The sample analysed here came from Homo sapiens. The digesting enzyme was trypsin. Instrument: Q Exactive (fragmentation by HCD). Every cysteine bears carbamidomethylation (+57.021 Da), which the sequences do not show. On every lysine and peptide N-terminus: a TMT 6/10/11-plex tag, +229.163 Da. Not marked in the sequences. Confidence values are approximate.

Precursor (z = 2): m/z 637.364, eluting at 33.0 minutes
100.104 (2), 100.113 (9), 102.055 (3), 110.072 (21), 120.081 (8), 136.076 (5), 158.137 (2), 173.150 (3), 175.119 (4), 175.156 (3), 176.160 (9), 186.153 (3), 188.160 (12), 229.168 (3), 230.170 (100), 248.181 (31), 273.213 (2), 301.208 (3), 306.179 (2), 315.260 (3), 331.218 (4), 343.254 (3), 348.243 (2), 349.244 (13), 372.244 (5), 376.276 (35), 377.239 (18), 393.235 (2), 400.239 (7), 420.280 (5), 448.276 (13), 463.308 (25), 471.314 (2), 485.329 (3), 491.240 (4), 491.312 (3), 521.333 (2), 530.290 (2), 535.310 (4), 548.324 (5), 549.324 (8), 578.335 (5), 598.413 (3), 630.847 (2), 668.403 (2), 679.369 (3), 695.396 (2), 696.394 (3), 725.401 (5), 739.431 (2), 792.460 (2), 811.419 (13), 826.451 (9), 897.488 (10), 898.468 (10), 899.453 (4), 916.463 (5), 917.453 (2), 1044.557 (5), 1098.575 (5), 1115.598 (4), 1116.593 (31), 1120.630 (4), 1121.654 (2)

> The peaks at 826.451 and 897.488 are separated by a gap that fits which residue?
Measured gap 71.037 versus residue mass 71.037: a match to alanine (A).

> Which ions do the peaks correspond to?
y1 376.276, y5 826.451, y6 897.488, b1 377.239, b2 448.276, b3 535.310, a1 349.244, a2 420.280, immonium F 120.081, whole tag 230.170

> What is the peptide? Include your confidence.
#1 FASTFDK | 0.98

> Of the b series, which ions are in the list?
b1, b2 and b3.

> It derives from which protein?
Protein Z-dependent protease inhibitor (SERPINA10, Q9UK55), residues 275 to 281.

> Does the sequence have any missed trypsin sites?
No.